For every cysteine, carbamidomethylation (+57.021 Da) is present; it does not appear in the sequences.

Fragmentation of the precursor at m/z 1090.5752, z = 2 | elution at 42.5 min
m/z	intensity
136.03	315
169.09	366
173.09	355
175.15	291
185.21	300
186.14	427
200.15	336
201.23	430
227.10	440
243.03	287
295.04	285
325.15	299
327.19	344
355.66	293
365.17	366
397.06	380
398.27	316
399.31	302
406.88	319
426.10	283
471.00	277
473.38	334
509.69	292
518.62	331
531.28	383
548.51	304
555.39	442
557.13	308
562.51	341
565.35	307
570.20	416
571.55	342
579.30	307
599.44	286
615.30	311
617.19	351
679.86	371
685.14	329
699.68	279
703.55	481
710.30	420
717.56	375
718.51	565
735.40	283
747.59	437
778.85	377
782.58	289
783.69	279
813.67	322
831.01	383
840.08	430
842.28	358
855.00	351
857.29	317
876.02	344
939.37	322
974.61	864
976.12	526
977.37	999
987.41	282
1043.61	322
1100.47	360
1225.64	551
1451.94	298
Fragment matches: {"y(10)": 977.37, "y(12)": 1225.64, "y(14)": 1451.94, "b(3)": 325.15, "b(4)": 426.10, "b(8)": 842.28, "a(2)": 200.15}
Peptide candidates:
- NIPTTTTLIFTTGQEAGSLSK (prob. 90%)
Molecular formula: C95H158N24O34
Bond coverage: 6 of 20
From protein: Bifunctional chorismate mutase/prephenate dehydratase (pheA, P57472)
Observed mass: 2179.136 Da

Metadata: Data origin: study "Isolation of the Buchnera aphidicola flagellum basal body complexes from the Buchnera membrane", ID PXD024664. Source species: Buchnera aphidicola str. APS (Acyrthosiphon pisum). Tests a procedure to isolate flagellum basal body complexes from the membrane of the aphid endosymbiont Buchnera aphidicola. Samples were taken at five successive purification steps (lysate, pH 10, first spin, third spin, final pellet) and analysed by proteomics to follow the enrichment of flagellum-related proteins. The sample: strain: APS (symbiont of Acyrthosiphon pisum); material: Buchnera cells isolated from pea aphids; host: Acyrthosiphon pisum line LSR1, 4th instar. The peptides result from digestion with trypsin. The instrument was Orbitrap Fusion. Fragments were measured at unit resolution, so match them within 0.5 m/z.